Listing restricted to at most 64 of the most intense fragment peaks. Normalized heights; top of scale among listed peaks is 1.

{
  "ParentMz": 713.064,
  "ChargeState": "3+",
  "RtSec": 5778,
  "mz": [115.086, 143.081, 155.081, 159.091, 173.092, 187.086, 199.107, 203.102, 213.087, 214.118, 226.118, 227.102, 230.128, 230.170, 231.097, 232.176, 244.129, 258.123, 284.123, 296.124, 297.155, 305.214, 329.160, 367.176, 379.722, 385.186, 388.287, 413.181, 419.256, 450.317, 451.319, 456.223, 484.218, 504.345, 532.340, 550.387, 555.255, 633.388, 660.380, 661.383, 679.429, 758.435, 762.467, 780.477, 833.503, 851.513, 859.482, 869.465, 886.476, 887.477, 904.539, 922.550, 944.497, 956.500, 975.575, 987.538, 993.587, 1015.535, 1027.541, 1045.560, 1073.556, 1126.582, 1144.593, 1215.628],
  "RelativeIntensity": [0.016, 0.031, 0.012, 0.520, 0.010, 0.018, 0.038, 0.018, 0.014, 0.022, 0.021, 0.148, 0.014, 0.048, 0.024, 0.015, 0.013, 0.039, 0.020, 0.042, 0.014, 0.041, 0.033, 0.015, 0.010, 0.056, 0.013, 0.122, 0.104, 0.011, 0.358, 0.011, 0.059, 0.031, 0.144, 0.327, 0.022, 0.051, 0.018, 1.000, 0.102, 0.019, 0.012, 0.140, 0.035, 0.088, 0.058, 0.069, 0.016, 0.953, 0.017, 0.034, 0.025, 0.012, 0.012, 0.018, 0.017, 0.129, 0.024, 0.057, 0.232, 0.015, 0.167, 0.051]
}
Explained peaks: y_1 +K(+304.21) (451.319), y_2 +V (550.387), y_3 +E (679.429), y_4 +T (780.477), y_5 +A (851.513), y_6 +A (922.550), y_7 +A (993.587), b_1 +(+304.21)-N (419.256), b_2 +L (532.340), b_3 +E (661.383), b_4 +P (758.435), b_5 +E (887.477), b_6 +W (1073.556), b_7 +A (1144.593), b_8 +A (1215.628), y_4-H2O (762.467), y_5-H2O (833.503), y_6-H2O (904.539), y_7-H2O (975.575), b_5-H2O (869.465), b_7-H2O (1126.582), a_2 (504.345), a_3 (633.388), a_5 (859.482), a_6 (1045.560), int AA-CO (115.086), int AA (143.081), int AT-H2O (155.081), int AT (173.092), int EP-CO (199.107), int TE-CO (203.102), int TE-H2O (213.087), int AAA (214.118), int AAT-H2O (226.118), int EP (227.102), int WA-CO (230.128), int TE (231.097), int AAT (244.129), int WA (258.123), int WAA (329.160), int PEW (413.181), int PEWA (484.218), int PEWAA (555.255), imm W (159.091), tag ion (305.214)
Leading candidate: (+304.21)-NLEPEWAAAATEVK(+304.21), 0.99
Monoisotopic mass: 2136.1712 Da | Bond coverage: 13 of 13 | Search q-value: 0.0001 | Taxon: Mus musculus | Neutral mass: 2136.170 Da | Order not fixed by the main ion series: none

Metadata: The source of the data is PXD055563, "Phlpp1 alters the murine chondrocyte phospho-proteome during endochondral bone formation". Organism(s): Mus musculus. Experimental condition: material: chondrocytes; extract: total protein (unenriched); fraction: 11. The digestion used trypsin. Instrument used: Orbitrap Fusion Lumos.